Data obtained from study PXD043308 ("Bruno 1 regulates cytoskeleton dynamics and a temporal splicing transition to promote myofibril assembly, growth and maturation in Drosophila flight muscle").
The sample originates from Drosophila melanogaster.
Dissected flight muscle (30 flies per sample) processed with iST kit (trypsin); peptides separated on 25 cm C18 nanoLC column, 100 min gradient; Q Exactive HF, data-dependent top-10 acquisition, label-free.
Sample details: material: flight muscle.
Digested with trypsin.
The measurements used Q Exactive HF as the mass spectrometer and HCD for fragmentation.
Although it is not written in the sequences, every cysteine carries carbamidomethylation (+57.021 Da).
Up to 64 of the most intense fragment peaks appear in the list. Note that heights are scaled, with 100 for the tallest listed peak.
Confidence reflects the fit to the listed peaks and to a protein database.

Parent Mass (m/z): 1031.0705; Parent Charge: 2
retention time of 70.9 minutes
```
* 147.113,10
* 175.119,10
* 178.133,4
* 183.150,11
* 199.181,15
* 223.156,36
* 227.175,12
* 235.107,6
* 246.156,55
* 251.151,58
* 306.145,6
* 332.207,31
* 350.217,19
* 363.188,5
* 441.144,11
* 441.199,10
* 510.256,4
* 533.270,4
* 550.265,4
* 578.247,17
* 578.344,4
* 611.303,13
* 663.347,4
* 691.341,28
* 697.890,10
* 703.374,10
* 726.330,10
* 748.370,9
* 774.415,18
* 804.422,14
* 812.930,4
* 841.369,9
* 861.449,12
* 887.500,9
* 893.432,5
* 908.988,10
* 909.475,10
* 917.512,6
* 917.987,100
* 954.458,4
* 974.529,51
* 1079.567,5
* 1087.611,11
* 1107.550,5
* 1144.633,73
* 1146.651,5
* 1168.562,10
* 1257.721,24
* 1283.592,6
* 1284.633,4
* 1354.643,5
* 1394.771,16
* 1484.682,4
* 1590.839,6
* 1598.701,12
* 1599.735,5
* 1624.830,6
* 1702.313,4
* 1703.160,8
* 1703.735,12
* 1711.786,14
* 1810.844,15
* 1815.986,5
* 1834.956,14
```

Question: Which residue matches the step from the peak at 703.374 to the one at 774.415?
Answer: The residue mass of alanine (A) is 71.037, which matches the gap of 71.041.

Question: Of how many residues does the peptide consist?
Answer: 20 residues in total.

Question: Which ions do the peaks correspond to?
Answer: 917.987 y18^2, 1144.633 y12, 251.151 HL internal, 246.156 y2, 974.529 b9, 223.156 HL-CO internal, 691.341 PIDDHL internal, 1257.721 y13, 774.415 y8, 1394.771 y14, 199.181 a2, 804.422 b7, 1834.956 y18, 227.175 b2, 1087.611 b10, 441.199 PIDD internal, 909.475 y18-NH3^2, 175.119 y1, 908.988 y18-H2O^2, 697.890 y14^2, 703.374 y7, 887.500 y9, 1624.830 y16, 917.512 b8, 1815.986 b18, 533.270 y5, 812.930 y16^2

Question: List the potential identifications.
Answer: IIPIDDHLGISIAGLTADAR - 99%